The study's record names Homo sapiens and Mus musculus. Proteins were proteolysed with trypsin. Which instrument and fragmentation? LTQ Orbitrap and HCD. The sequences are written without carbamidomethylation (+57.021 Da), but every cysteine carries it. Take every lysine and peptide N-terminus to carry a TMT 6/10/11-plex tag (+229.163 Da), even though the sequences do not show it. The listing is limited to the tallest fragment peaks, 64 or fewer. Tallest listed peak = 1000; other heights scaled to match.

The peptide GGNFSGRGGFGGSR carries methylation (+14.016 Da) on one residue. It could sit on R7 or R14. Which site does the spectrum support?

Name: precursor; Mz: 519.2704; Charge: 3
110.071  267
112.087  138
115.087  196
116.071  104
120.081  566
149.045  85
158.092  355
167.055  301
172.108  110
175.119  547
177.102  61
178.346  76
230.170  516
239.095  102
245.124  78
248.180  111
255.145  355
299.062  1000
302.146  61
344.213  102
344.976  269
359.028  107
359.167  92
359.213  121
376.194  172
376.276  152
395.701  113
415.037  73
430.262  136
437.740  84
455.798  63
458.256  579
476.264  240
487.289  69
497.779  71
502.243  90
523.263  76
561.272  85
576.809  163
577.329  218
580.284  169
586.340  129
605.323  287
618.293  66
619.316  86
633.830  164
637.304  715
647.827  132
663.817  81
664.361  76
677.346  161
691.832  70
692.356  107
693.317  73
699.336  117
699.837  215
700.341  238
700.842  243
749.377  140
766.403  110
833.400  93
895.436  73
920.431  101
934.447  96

R7 accounts for y1 at 175.119, y4 at 376.194 and y7 at 637.304, which R14 cannot do. The modification is on R7: GGNFSGR(me)GGFGGSR.

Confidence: fairly confident, 90%
Peak identities: R-NH3 immonium 112.087 | F immonium 120.081 | y1-NH3 158.092 | y1 175.119 | cleaved tag 230.170 | y2-NH3 245.124 | y3-NH3 302.146 | b2 344.213 | y4-NH3 359.167 | y4 376.194 | y8-NH3^2+ 395.701 | a3 430.262 | b3 458.256 | y5 523.263 | a4 577.329 | y6 580.284 | b4 605.323 | b11^2+ 619.316 | y7 637.304 | b12^2+ 647.827 | a5 664.361 | b5 692.356 | b6 749.377 | y10-NH3 934.447